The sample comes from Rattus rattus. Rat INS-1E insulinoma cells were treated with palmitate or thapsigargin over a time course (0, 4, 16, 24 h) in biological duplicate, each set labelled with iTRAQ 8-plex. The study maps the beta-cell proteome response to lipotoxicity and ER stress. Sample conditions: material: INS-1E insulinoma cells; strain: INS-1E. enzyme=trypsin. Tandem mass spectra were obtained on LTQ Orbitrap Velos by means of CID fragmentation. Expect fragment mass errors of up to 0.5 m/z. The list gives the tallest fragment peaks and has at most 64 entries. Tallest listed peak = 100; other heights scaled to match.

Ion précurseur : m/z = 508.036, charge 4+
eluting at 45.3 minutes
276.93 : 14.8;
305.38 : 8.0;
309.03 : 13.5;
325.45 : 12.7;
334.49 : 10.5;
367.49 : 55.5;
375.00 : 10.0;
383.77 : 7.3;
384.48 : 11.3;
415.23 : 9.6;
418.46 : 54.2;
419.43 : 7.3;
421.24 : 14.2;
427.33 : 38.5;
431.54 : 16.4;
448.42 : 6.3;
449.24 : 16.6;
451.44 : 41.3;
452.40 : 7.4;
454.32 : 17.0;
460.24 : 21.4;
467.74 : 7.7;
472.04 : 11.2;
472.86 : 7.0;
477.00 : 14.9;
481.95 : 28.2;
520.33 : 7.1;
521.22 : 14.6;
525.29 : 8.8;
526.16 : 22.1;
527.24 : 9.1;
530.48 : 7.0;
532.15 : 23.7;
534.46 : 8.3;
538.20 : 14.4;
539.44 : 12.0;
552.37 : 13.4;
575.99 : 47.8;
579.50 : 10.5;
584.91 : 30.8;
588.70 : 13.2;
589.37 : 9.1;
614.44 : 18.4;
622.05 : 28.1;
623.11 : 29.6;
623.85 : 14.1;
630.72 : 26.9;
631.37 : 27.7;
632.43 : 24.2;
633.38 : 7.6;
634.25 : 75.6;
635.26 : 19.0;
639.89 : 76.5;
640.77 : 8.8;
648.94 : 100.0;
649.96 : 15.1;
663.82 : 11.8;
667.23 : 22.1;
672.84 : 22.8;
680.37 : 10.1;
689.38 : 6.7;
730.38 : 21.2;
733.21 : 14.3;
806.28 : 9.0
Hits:
  [iTRAQ8plex]-ISEVQTDVSVDTK[iTRAQ8plex]: confident
Modified residues: an iTRAQ 8-plex tag on the N-terminus and an iTRAQ 8-plex tag on K13
Chemical formula: C73[13C]14H149N21[15N]2O31
Calculated monoisotopic mass: 2028.1200 Da
Bond coverage: 11 of 12
Marked peaks: {"y1": 451.44, "y2": 552.37, "y3": 667.23, "y4^2+": 383.77, "y5^2+": 427.33, "y6^2+": 477.00, "y8^2+": 584.91, "y9^2+": 648.94, "b1": 418.46, "b3": 634.25, "b6^2+": 481.95, "y6-H2O^2+": 467.74, "y10-H2O^2+": 689.38, "b7-H2O^2+": 530.48, "b1 iso1": 419.43, "y1 iso1": 452.40, "b3 iso1": 635.26}